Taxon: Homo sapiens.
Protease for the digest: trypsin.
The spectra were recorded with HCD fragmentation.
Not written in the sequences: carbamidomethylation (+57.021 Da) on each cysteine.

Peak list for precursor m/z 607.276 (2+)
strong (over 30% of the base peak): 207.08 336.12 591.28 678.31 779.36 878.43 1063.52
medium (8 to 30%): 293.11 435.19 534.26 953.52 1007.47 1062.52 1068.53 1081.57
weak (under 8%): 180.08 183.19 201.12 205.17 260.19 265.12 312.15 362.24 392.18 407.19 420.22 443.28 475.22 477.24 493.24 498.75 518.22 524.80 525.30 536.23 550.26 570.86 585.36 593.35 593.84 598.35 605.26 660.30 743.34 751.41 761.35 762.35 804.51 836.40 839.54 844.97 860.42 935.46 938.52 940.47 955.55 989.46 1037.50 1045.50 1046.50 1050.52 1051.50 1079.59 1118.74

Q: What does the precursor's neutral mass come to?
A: M = (m/z − 1.00728) × 2 = 1212.537 Da.

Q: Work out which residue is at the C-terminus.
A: R = arginine.

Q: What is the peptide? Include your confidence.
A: (+43.01)-YEVTSGGGGTSR
Probability: 99%

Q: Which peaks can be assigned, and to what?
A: 201.12 is internal VT | 207.08 is b1 | 336.12 is b2 | 407.19 is a3 | 420.22 is y4 | 435.19 is b3 | 477.24 is y5 | 518.22 is b4-H2O | 534.26 is y6 | 536.23 is b4 | 591.28 is y7 | 605.26 is b5-H2O | 660.30 is y8-H2O | 678.31 is y8 | 761.35 is y9-H2O | 779.36 is y9 | 860.42 is y10-H2O | 878.43 is y10 | 989.46 is y11-H2O | 1007.47 is y11

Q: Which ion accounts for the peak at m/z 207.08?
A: The m/z 207.08 peak is b1, meaning the first residue (Y), charge 1+.

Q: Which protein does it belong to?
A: Desmoplakin (DSP, P15924), residues 28 to 39.

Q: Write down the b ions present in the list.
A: b1, b2, b3 and b4.

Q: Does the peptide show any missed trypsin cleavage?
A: Zero missed sites.